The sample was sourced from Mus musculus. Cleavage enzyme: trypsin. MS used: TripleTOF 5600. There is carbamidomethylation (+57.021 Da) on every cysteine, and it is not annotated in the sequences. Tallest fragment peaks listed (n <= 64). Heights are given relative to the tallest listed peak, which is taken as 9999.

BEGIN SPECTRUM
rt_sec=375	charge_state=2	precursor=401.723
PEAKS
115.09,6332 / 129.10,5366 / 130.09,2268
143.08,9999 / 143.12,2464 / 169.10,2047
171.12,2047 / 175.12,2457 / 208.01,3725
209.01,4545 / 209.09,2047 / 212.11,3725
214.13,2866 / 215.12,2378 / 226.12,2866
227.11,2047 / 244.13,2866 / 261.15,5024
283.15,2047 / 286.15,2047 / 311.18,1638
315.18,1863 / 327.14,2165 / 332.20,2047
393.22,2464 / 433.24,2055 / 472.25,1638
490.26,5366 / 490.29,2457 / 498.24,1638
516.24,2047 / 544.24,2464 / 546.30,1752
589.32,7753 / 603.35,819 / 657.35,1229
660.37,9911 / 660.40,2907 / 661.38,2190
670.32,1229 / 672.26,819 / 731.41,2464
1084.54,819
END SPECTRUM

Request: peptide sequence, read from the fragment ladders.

The precursor ion (m/z 401.723, charge 2+) has a neutral mass of 801.431 Da.

y series, read from the C-terminus, starting from water plus a proton (19.018):
y2 261.15: +242.13 = a gap that could be E + L/I, or K + N
y3 332.20: +71.05 = A
y4 433.24: +101.04 = T
y5 490.26: +57.02 = G
y6 589.32: +99.06 = V
y7 660.37: +71.05 = A
y8 731.41: +71.04 = A
MH+ - last y ion: 71.03 = A

Result: AAAVGTA[gap 242.13], incomplete where a mass is shown.

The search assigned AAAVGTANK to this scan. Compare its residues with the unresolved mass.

NK accounts for the 242.13 gap (calc. 242.138).
Whole peptide: calculated 801.434 Da, measured 801.431.

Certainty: confident
Assigned peaks:
| m/z | ion |
|---|---|
| 143.08 | b2 |
| 660.37 | y7 |
| 589.32 | y6 |
| 115.09 | a2 |
| 129.10 | y1-H2O |
| 490.26 | y5 |
| 261.15 | y2 |
| 244.13 | y2-NH3 |
| 393.22 | precursor-NH3^2 |
| 731.41 | y8 |
| 433.24 | y4 |
| 332.20 | y3 |
| 472.25 | y5-H2O |